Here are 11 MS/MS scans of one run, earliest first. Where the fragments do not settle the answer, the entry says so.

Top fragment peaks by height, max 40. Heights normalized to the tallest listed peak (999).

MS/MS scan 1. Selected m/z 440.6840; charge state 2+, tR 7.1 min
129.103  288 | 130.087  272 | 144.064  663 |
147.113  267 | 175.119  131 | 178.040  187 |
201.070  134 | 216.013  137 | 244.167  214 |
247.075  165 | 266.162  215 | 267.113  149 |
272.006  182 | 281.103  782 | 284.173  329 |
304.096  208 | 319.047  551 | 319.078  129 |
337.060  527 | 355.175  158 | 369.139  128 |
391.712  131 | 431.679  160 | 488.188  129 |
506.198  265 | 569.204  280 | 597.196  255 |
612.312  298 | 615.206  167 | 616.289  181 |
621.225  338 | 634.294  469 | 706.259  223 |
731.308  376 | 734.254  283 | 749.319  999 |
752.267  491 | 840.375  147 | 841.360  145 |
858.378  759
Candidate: MDAQEHK with a sodium ion in place of a proton (+21.982 Da); the site is not settled [high, 90%]
Fragment matches:
749.319 y6
634.294 y5
731.308 y6-H2O
284.173 y2
129.103 y1-H2O
734.254 b6
569.204 a5
130.087 y1-NH3
147.113 y1
597.196 b5
706.259 a6
266.162 y2-H2O
616.289 y5-H2O
247.075 b2
431.679 parent-H2O++
488.188 int AQE(+21.98)H

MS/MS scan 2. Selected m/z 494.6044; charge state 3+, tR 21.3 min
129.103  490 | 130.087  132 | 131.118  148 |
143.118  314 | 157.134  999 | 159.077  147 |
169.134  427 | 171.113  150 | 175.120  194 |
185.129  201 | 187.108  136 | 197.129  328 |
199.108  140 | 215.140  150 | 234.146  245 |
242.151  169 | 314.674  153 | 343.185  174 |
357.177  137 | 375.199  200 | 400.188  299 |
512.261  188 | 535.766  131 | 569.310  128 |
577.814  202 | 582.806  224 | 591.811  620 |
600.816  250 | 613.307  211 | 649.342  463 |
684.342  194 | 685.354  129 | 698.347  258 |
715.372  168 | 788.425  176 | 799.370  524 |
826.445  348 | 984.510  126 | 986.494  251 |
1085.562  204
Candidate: no peptide assigned

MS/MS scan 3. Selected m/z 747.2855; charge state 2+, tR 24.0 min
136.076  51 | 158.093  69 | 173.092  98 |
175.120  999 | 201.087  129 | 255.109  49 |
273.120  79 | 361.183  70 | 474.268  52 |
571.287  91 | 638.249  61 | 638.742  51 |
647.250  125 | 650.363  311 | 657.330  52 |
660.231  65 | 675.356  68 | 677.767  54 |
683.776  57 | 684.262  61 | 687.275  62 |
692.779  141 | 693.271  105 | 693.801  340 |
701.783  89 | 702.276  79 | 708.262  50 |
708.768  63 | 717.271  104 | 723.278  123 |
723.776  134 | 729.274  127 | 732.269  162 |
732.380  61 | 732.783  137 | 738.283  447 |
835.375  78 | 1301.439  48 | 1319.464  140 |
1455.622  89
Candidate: AEFSGEC(+57.02)SNLADR with a calcium ion in place of two protons (+37.947 Da) (unlocalised) [low, 40%]; anything else [low, 60%]
Fragment matches:
175.120 y1
738.283 parent-H2O++
1319.464 b12
201.087 b2
647.250 y11++
173.092 a2
571.287 y5-NH3
273.120 y2-NH3
835.375 y7
361.183 y3
158.093 y1-NH3
638.249 y11-H2O++
474.268 y4
657.330 y6-H2O
638.742 y11-NH3++
1301.439 b12-H2O

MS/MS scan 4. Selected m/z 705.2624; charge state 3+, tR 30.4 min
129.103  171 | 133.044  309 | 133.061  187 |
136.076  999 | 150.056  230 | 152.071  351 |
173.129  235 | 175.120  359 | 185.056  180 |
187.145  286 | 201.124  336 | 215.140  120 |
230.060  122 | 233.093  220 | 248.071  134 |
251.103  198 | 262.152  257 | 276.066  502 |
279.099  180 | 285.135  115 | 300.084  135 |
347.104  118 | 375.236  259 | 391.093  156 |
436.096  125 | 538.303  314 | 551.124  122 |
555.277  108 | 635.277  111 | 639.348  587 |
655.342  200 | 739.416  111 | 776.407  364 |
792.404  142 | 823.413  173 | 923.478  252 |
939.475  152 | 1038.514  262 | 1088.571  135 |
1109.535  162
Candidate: not identified

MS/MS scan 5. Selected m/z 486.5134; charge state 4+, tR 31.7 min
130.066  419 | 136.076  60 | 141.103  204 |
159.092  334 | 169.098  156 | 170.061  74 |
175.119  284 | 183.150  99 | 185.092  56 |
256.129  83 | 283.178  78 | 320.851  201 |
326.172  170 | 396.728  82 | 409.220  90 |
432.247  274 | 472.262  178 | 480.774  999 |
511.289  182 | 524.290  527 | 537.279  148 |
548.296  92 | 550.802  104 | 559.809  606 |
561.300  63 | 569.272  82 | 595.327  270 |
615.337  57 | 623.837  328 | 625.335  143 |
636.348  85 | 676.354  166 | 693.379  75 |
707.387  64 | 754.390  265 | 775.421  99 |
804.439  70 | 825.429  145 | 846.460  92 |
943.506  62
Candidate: (+57.02)-KPIDWGAASPAVQSFRR [moderate, 65%]; K(+57.02)PIDWGAASPAVQSFRR [very low, 5%]; anything else [very low, 30%]
The peaks do not settle the modification site.
Fragment matches (first sequence):
480.774 y8++
559.809 y10++
524.290 y9++
159.092 imm W
623.837 y12++
175.119 y1
432.247 y7++
595.327 y11++
754.390 b6
141.103 int PA-CO
320.851 y8+++
511.289 b4
472.262 y8-NH3++
326.172 int PID
676.354 y5-NH3
169.098 int PA
825.429 b7
550.802 y10-H2O++
775.421 y6-NH3
846.460 y7-NH3
548.296 y4-NH3
256.129 int ASP
569.272 int PIDWG
396.728 y6++
283.178 b2
693.379 y5
943.506 y8-NH3
185.092 int SP

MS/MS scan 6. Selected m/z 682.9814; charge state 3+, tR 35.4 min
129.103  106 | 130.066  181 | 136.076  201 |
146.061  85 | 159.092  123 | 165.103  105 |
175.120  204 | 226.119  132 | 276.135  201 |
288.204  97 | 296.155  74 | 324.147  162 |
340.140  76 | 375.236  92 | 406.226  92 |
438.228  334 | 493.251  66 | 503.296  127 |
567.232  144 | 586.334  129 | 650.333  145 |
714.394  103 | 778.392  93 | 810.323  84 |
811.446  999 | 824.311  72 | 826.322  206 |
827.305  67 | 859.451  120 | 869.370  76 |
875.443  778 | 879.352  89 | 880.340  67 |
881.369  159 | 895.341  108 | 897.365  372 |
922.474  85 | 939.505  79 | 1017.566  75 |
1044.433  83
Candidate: HWNEW(+15.99)GAFQPQM(+15.99)QSLR [moderate, 70%]; anything else [very low, 30%]
Fragment matches:
811.446 y7-CH4SO
875.443 y7
897.365 b7
438.228 y7++
826.322 b6
175.120 y1
276.135 int FQ
324.147 b2
650.333 y5
567.232 b4
226.119 int QP
586.334 y5-CH4SO
503.296 y4
159.092 imm W
714.394 y6-CH4SO
288.204 y2
778.392 y6
375.236 y3
406.226 y7-CH4SO++
879.352 b7-H2O
1044.433 b8
939.505 y8-CH4SO
869.370 a7
296.155 a2
880.340 b7-NH3
493.251 y8-H2O++

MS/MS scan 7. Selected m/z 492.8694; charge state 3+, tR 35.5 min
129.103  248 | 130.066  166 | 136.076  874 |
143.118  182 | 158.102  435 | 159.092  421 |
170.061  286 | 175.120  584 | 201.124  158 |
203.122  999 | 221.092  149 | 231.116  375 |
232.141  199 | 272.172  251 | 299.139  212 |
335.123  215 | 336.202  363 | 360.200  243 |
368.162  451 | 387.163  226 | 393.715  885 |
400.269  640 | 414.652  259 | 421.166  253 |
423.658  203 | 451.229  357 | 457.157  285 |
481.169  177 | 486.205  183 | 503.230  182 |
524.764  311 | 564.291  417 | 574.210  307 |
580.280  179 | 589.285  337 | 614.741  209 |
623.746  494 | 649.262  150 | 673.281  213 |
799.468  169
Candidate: MVVWDEDGFQGR + a calcium ion in place of two protons (+37.947 Da) (site open) [high, 90%]
Fragment matches:
203.122 a2
175.120 y1
623.746 y10++
159.092 imm W
564.291 y5
231.116 b2
574.210 y9++
414.652 y7-H2O++
360.200 y3
673.281 y11++
614.741 y10-H2O++
423.658 y7++
232.141 y2
481.169 y8++

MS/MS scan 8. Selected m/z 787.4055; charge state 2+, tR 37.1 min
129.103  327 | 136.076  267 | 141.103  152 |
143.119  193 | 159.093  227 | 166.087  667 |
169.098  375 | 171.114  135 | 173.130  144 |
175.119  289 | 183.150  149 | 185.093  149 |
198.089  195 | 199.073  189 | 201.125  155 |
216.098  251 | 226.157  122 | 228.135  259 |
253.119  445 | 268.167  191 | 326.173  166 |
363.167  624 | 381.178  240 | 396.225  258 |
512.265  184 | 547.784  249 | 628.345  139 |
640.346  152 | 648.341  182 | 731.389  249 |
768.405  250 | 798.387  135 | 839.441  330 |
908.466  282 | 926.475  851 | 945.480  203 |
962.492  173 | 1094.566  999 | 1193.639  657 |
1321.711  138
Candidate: KPIDWGAASPAVQSF [very high, 99%]
Calculated monoisotopic mass: 1572.7936 Da
Mass error: +1.8 ppm
Fragment matches:
1094.566 b11
926.475 b9
166.087 y1
1193.639 b12
363.167 y3-H2O
253.119 y2
169.098 int PA
839.441 b8
908.466 b9-H2O
228.135 int VQ
396.225 int PAVQ
216.098 int QS
768.405 b7
547.784 b11++
381.178 y3
159.093 imm W
198.089 int QS-H2O
143.119 int AV-CO
268.167 int PAV
512.265 b10++
648.341 y6
326.173 int PID
141.103 int PA-CO
640.346 b5
185.093 int SP
1321.711 b13
171.114 int AV
226.157 b2

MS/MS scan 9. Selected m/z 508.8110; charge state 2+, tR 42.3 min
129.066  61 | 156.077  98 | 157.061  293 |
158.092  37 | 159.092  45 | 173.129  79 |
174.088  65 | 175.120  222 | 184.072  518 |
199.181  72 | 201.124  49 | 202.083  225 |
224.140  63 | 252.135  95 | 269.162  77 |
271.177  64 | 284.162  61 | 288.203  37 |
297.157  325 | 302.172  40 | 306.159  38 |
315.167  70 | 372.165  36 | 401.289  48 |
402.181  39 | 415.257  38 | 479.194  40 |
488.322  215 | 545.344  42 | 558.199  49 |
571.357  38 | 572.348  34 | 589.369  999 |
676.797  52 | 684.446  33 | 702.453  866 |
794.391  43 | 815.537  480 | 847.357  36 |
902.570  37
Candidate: (+57.02)-GSLITSLLR [high, 90%]
Calculated monoisotopic mass: 1015.6026 Da
Mass error: +4.8 ppm
Fragment matches:
589.369 y5
702.453 y6
184.072 b2-H2O
815.537 y7
297.157 b3-H2O
202.083 b2
175.120 y1
488.322 y4
173.129 int SL-CO
315.167 b3
174.088 a2
271.177 y2-NH3
284.162 int ITS-H2O
201.124 int SL
401.289 y3
302.172 int ITS
571.357 y5-H2O
415.257 int SLIT
902.570 y8
288.203 y2
158.092 y1-NH3
572.348 y5-NH3
684.446 y6-H2O

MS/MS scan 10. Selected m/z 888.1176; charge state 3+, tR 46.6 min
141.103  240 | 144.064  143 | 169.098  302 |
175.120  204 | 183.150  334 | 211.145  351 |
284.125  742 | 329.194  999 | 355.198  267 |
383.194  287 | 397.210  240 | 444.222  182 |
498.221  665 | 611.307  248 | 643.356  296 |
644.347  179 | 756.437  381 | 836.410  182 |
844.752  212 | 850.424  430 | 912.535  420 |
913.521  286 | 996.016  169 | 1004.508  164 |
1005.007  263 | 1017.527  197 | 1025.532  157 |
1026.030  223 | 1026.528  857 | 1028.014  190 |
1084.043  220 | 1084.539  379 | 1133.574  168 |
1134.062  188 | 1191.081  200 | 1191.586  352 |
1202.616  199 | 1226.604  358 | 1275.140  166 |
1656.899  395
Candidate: IPADVDPLTITSSLSSDGVLTVNGPR + a potassium ion in place of a proton (+37.956 Da) (site open) [low, 40%]; anything else [low, 60%]
Fragment matches:
329.194 y3
1026.528 y20++
284.125 int PAD
498.221 int PADVD
850.424 y25+++
912.535 y9
756.437 y7
1084.539 y21++ iso1
1226.604 y24++
1191.586 y23++ iso1
211.145 b2
183.150 a2
169.098 int PA
643.356 y6
383.194 int PADV
611.307 b6
141.103 int PA-CO
397.210 b4
1084.043 y21++
175.120 y1
1191.081 y23++
1017.527 y20-H2O++
1133.574 y22++
1275.140 y25++

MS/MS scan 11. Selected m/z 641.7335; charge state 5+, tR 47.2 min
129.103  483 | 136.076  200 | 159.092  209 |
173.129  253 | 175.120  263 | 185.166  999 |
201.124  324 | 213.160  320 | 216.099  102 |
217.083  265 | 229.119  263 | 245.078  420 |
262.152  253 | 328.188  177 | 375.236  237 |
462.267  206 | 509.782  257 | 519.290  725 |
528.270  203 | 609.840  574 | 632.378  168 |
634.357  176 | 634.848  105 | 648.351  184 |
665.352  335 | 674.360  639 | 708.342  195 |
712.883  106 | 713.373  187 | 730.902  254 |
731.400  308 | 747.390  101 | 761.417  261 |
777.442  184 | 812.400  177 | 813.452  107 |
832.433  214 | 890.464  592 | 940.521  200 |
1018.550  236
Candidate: unassigned

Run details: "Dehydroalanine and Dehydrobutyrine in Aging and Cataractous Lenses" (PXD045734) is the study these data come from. Origin (species): Homo sapiens. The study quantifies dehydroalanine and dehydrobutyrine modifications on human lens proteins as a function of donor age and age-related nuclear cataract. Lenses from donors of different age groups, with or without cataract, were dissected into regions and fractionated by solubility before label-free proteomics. Experimental condition: material: lens fiber cells; extract: urea-insoluble fraction. Protease for the digest: trypsin. The fragmentation method was HCD, and the measurements were made on Q Exactive.